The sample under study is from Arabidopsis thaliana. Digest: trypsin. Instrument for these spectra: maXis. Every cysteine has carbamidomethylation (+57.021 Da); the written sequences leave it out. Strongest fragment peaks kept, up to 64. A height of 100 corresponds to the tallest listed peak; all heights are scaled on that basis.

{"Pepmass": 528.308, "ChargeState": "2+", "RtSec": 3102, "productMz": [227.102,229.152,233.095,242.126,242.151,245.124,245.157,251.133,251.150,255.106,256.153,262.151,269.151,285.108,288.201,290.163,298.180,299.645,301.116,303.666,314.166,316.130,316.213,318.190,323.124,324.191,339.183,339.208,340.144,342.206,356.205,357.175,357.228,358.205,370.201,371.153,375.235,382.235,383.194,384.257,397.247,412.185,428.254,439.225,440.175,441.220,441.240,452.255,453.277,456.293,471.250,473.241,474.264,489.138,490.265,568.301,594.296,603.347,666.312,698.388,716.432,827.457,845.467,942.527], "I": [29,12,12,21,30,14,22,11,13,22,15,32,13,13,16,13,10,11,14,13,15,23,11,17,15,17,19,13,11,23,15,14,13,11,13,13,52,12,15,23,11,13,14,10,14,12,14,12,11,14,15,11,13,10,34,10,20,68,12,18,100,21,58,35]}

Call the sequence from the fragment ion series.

The precursor has m/z 528.308 and charge 2+, which gives a neutral mass of 1054.601 Da.

y series, C-terminal residue first, counted from water plus a proton (19.018):
y2 262.151: +243.133 = possibly D + K, or R + S
y3 375.235: +113.084 = L/I
y4 490.265: +115.030 = D
y5 603.347: +113.082 = L/I
y6 716.432: +113.085 = L/I
y7 845.467: +129.035 = E
y8 942.527: +97.060 = P
The gap from the last y ion to the whole peptide (MH+) is 113.08, which corresponds to L/I

These singly charged ions give only part of the sequence: LPELLDL[gap 243.133]. Leu and Ile weigh the same, so both are written L.

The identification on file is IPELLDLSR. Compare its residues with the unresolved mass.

243.133: SR, 243.133 by calculation
The peptide's calculated mass is 1054.602 Da.

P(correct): 99%
Marked peaks: 262.151 (y2 +SR), 375.235 (y3 +L), 490.265 (y4 +D), 603.347 (y5 +L), 716.432 (y6 +L), 845.467 (y7 +E), 942.527 (y8 +P), 453.277 (b4), 245.124 (y2-NH3), 357.228 (y3-H2O), 358.205 (y3-NH3), 473.241 (y4-NH3), 827.457 (y7-H2O), 568.301 (int(PELLD))